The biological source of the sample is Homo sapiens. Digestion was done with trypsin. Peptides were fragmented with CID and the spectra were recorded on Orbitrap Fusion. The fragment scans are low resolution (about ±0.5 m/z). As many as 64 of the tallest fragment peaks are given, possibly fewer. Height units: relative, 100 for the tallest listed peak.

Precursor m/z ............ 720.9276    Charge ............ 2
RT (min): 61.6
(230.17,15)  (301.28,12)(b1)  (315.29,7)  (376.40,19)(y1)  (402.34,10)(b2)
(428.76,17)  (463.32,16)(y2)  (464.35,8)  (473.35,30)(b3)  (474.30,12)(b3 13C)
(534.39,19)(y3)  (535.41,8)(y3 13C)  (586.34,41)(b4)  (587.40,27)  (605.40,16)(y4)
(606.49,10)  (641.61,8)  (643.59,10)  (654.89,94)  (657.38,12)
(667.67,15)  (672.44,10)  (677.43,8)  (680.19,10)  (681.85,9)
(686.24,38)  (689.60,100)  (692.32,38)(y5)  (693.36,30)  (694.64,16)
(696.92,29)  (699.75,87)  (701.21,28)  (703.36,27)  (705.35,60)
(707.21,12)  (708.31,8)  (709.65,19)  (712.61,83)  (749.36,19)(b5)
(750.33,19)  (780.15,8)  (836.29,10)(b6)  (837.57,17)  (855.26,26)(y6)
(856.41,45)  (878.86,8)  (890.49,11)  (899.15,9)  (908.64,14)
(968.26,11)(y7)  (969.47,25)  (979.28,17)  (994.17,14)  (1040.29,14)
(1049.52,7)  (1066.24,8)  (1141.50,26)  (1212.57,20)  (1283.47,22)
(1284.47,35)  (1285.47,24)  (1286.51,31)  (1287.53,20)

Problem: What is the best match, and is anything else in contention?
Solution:
1) (tmt)-ATALYSAASK(tmt) (99%)

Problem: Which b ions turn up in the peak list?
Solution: b1, b2, b3, b4, b5 and b6.

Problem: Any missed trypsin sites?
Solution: Zero.

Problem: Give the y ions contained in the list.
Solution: y1, y2, y3, y4, y5, y6 and y7.